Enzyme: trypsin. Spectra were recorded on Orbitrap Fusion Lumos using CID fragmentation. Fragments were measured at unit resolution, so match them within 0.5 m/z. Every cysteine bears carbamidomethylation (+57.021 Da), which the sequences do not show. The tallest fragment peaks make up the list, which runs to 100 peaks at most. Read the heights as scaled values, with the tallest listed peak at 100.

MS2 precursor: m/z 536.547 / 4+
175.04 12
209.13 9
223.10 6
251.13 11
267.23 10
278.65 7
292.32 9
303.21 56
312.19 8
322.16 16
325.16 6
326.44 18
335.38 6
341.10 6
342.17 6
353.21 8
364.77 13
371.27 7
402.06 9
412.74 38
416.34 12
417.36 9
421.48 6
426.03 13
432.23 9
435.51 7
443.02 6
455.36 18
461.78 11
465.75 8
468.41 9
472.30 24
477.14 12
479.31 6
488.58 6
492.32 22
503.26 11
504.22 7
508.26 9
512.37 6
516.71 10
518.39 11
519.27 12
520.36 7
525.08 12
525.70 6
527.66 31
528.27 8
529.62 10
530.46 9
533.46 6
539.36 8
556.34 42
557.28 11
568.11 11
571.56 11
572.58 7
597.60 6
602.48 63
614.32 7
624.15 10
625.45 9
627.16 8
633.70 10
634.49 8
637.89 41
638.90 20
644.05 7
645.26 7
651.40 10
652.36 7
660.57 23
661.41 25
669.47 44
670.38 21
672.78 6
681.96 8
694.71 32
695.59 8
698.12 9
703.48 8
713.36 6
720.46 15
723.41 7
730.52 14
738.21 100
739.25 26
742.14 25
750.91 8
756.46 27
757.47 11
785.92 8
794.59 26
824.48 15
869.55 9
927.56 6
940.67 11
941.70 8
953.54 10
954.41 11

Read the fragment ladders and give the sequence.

The precursor m/z of 536.547 at charge 4+ translates to a neutral mass of 2142.159 Da.

Stepping through the y ions from the C-terminus, beginning from water plus a proton (19.018):
y1 175.04: +156.02 = R
y2 303.21: +128.17 = K/Q
y3 432.23: +129.02 = E
y4 533.46: +101.23 = T
y5 661.41: +127.95 = K/Q
y6 824.48: +163.07 = Y
y7 953.54: +129.06 = E
What remains between the final y ion and the whole peptide (MH+)? 1189.63 = an unresolved gap

b ions in order from the N-terminus, measured from a proton (1.007):
b ion 342.17: +341.16 = an unresolved gap
b ion 455.36: +113.19 = L/I
b ion 556.34: +100.98 = T
b ion 669.47: +113.13 = L/I
b ion 756.46: +86.99 = S
b ion 869.55: +113.09 = L/I
b ion 940.67: +71.12 = A

b 940.67 plus y 953.54 differs from the neutral mass plus two protons by 249.96 = a gap consistent with H + L/I, or S + Y

Result: [341.16 Da]LTLSLA[249.96 Da]EY(K/Q)TE(K/Q)R, incomplete where a mass is shown. Leu and Ile weigh the same, so both are written L.

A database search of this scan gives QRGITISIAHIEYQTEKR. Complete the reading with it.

QRG weighs 341.181, for the gap of 341.16.
HI weighs 250.143, for the gap of 249.96.
Whole peptide: calculated 2142.155 Da, measured 2142.159.

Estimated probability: 99%
Peak assignments: 175.04 [y1]; 267.23 [b2-18 or y4^2]; 278.65 [b5^2]; 303.21 [y2]; 325.16 [b3-17]; 335.38 [b6^2]; 342.17 [b3]; 412.74 [y6^2]; 432.23 [y3]; 455.36 [b4]; 533.46 [y4]; 539.36 [b10^2 or b5-17]; 556.34 [b5]; 557.28 [b5 iso1]; 602.48 [y9^2]; 637.89 [y10^2]; 660.57 [b12^2]; 661.41 [y5]; 669.47 [b6]; 670.38 [b6 iso1]; 694.71 [y11^2]; 738.21 [y12^2]; 742.14 [b13^2]; 756.46 [b7]; 757.47 [b7 iso1]; 794.59 [y13^2]; 824.48 [y6]; 869.55 [b8]; 940.67 [b9]; 941.70 [b9 iso1]; 953.54 [y7]